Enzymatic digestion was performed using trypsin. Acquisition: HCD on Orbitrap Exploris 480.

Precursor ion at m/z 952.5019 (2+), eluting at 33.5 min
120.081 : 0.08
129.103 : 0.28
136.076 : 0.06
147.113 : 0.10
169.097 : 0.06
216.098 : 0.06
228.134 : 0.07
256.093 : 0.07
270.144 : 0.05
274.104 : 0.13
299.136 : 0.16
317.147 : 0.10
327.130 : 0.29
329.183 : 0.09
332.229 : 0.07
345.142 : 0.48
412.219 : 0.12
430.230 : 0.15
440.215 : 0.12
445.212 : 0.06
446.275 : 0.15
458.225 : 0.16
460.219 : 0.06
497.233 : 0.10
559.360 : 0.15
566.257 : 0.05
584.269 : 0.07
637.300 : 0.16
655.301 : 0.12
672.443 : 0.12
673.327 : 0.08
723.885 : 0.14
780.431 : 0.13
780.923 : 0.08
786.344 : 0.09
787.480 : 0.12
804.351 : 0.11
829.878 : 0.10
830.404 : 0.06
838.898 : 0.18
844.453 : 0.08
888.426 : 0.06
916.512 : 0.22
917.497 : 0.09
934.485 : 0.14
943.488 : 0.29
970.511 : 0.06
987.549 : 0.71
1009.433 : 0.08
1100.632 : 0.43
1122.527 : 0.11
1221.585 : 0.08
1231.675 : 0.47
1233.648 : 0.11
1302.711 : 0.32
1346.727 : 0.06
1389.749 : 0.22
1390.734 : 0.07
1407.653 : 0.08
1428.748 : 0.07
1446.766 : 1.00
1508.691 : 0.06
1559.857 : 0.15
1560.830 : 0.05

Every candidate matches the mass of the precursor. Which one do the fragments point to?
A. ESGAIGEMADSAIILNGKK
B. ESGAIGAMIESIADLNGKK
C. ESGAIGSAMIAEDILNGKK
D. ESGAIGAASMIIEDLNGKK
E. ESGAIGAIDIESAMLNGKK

The peptide is ESGAIGSAMIAEDILNGKK (C). In terms of matched b and y ions, the counts are 14 for A, 14 for B, 22 for C, 14 for D and 13 for E.

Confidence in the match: 0.99
Annotation:
147.113  y(1)
332.229  y(3)
446.275  y(4)
559.360  y(5)
672.443  y(6)
787.480  y(7)
916.512  y(8)
987.549  y(9)
1100.632  y(10)
1231.675  y(11)
1302.711  y(12)
1389.749  y(13)
1446.766  y(14)
723.885  y(14)²⁺
1559.857  y(15)
780.431  y(15)²⁺
844.453  y(17)²⁺
274.104  b(3)
345.142  b(4)
458.225  b(5)
673.327  b(8)
804.351  b(9)
129.103  y(1)-H2O
970.511  y(9)-NH3
1428.748  y(14)-H2O
256.093  b(3)-H2O
327.130  b(4)-H2O
440.215  b(5)-H2O
497.233  b(6)-H2O
584.269  b(7)-H2O
655.301  b(8)-H2O
786.344  b(9)-H2O
317.147  a(4)
430.230  a(5)
943.488  prec-H2O²⁺
216.098  int. SGA
228.134  int. LN
329.183  int. SGAI
445.212  int. MIAE